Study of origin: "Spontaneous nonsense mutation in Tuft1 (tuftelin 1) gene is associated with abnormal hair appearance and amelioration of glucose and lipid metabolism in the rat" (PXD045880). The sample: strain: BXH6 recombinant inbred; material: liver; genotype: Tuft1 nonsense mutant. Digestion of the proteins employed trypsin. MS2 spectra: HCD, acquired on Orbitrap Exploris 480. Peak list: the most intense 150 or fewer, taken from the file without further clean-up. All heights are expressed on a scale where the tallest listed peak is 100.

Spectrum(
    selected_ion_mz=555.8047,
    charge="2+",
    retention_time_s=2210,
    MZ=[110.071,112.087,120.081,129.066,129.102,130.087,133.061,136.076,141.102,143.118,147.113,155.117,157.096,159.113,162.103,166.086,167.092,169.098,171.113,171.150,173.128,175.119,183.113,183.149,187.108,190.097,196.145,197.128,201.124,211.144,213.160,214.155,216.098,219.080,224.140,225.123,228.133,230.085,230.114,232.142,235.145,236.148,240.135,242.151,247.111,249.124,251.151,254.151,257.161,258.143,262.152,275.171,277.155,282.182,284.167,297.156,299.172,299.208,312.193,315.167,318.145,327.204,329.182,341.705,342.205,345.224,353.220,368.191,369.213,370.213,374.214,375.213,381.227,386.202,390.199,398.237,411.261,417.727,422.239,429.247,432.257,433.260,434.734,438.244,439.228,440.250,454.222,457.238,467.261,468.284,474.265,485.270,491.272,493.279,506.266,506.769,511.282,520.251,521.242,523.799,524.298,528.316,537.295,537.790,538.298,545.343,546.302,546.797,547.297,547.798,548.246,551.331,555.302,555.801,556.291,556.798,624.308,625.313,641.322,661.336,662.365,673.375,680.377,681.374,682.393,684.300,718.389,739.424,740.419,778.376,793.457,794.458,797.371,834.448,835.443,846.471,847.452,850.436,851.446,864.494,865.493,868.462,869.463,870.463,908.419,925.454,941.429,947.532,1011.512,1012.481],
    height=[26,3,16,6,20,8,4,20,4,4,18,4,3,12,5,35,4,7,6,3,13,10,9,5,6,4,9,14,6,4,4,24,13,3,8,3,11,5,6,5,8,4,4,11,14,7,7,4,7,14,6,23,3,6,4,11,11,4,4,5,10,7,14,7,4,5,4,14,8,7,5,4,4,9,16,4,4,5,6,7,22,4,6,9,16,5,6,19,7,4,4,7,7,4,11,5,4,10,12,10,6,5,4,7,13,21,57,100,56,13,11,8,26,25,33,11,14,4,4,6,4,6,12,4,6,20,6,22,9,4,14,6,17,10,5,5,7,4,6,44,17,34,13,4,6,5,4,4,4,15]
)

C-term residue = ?
Lysine (K).

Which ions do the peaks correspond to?
147.113 [y1+ +K], 284.167 [y2+ +H], 381.227 [y3+ +P], 438.244 [y4+ +G], 551.331 [y5+ +L], 680.377 [y6+ +E], 793.457 [y7+ +L], 864.494 [y8+ +A], 506.266 [y9++ +M[Oxidation]], 247.111 [b2+ +VM[Oxidation]], 318.145 [b3+ +A], 129.102 [y1-H2O+], 130.087 [y1-NH3+], 662.365 [y6-H2O+], 846.471 [y8-H2O+], 947.532 [y9-CH4SO+], 183.113 [b2-CH4SO+], 254.151 [b3-CH4SO+], 523.799 [precursor-CH4SO++], 546.797 [precursor-H2O++], 555.801 [precursor++], 110.071 [Imm-H], 506.769 [y9++ M+1], 524.298 [precursor-CH4SO++ M+1], 547.297 [precursor-H2O++ M+1], 547.798 [precursor-H2O++ M+2], 681.374 [y6+ M+1], 794.458 [y7+ M+1], 865.493 [y8+ M+1]

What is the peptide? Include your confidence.
VM[Oxidation]ALELGPHK [high, 99%]

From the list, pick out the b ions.
b2 and b3.